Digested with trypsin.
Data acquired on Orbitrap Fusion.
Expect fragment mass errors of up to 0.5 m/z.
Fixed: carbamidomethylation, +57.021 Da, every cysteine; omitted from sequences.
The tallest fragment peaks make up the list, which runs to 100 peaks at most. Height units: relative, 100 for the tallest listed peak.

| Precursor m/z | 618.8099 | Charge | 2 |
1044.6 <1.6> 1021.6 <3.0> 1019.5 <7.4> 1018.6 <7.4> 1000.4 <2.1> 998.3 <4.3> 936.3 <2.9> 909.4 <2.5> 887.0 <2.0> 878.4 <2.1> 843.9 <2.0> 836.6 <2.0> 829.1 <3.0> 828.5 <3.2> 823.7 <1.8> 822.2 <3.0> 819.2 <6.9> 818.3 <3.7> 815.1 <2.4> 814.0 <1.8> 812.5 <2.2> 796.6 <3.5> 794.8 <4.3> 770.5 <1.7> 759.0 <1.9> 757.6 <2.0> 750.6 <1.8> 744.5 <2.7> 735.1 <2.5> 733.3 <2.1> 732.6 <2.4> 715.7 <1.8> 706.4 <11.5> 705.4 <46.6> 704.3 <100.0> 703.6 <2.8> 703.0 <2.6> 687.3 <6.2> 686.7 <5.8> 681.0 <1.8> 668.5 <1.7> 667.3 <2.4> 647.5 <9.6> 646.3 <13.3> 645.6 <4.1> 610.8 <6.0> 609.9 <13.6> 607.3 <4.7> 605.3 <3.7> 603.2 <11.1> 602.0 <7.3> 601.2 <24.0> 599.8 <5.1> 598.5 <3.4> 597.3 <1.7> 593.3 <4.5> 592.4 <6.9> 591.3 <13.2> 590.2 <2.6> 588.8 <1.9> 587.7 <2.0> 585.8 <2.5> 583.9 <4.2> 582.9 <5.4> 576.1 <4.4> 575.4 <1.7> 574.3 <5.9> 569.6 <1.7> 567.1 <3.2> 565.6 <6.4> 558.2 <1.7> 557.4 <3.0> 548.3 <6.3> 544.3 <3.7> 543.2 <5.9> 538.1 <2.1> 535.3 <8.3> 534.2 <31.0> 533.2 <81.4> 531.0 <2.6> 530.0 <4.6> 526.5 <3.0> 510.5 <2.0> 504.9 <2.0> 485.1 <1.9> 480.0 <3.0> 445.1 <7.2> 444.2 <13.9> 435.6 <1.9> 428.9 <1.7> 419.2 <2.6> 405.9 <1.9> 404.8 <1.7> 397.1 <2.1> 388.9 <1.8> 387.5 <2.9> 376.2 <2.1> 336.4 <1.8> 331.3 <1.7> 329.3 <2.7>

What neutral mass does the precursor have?
Neutral mass: 1235.605 Da; formula: (m/z − 1.00728) × 2.

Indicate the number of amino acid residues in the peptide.
Number of residues: 11.

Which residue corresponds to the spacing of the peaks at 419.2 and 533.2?
The two peaks differ by 114.0; this matches asparagine (N), residue mass 114.0.

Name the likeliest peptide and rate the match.
SIQDFINSLEA
Probability: 0.99

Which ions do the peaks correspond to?
b3 = 329.3, y4 = 419.2, b4 = 444.2, y5 = 533.2, y5 M+1 = 534.2, b5 = 591.3, b5 M+1 = 592.4, parent-18^2 = 609.9, y6 = 646.3, b6-17 = 687.3, b6 = 704.3, b6 M+1 = 705.4

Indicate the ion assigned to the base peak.
The annotation at m/z 704.3 is b6, which stands for the first 6 residues (SIQDFI), charge 1+.